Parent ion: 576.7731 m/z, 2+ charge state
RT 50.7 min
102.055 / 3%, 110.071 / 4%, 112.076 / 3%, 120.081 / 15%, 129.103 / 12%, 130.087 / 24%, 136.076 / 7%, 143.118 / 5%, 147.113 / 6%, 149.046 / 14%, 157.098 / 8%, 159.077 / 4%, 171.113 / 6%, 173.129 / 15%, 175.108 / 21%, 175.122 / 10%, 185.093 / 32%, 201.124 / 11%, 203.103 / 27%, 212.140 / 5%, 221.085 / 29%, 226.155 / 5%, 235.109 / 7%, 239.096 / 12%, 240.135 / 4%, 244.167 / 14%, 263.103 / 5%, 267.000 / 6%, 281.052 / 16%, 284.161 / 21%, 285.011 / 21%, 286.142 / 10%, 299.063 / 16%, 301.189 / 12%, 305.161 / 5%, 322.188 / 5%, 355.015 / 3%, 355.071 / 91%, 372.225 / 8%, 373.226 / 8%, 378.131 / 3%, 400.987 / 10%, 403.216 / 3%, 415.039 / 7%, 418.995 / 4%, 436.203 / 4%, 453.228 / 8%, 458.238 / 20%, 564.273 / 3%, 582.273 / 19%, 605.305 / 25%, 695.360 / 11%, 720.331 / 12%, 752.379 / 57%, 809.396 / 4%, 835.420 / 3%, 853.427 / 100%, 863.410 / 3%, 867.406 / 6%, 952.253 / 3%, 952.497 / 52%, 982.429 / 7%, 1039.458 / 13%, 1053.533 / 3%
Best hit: LGDFDFPADR
Posterior probability: 90%
Molecular formula: C52H73N13O17; Matched intensity: 15%; Bonds covered: 8 of 9; From protein: Mitochondrial translation factor 2 (MTF2, P10849); Location: 294-303; Species: Saccharomyces cerevisiae; Measured neutral mass: 1151.532 Da; Order taken from the database: P7-A8
Identified fragments: y1 (175.122); y4 (458.238); y5 (605.305); y6 (720.331); y7 (867.406); y8 (982.429); y9 (1039.458); b2 (171.113); b3 (286.142); b8 (863.410); a2 (143.118); imm. F (120.081)

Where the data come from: The sample was taken from Saccharomyces cerevisiae. Experimental condition: material: mitochondria; genotype: wild type; method: Orbitrap Exploris 480, DDA positive mode. Enzymatic digestion was performed using trypsin. Fragmented using HCD.